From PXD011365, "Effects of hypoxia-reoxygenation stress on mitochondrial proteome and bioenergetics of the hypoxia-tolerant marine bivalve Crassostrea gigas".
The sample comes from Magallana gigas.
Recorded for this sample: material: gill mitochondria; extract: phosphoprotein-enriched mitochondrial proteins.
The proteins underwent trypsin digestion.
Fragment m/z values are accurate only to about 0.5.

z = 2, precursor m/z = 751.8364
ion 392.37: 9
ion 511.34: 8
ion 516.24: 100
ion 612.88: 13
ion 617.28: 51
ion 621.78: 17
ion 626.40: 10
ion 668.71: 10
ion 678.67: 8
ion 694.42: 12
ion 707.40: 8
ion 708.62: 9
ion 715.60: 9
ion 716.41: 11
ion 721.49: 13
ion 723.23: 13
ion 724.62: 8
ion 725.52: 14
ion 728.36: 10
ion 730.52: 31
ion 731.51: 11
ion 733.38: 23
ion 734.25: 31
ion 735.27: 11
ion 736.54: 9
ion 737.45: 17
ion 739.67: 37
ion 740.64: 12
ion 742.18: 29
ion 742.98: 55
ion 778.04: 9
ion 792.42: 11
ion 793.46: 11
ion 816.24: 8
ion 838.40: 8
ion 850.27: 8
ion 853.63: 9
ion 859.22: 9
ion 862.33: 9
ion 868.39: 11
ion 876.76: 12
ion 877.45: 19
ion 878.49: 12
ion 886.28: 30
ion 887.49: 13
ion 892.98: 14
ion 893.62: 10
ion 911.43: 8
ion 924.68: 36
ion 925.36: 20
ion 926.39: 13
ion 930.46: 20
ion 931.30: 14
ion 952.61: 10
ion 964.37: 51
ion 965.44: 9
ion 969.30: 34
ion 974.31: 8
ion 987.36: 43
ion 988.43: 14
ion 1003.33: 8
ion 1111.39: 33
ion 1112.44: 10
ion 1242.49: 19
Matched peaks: y4 (516.24), y5 +T (617.28), y7 +EM (877.45), y8 +S (964.37), y9 +F (1111.39), y10 +M (1242.49), y10 2+ (621.78), b5 (626.40), b7 +EM (886.28), b8 +T (987.36), b7-H2O (868.39), b8-H2O (969.30), a4 (511.34), precursor-H2O 2+ (742.98), y7 iso1 (878.49), y8 iso1 (965.44), b8 iso1 (988.43), y9 iso1 (1112.44)
First choice: FLMFSEMTPEDR, near certain
Modified residues: none | Molecular formula: C66H99N15O21S2 | Mass error: +0.1 ppm | Share of listed intensity explained: 46% | Backbone bonds with an ion: 6 of 11 | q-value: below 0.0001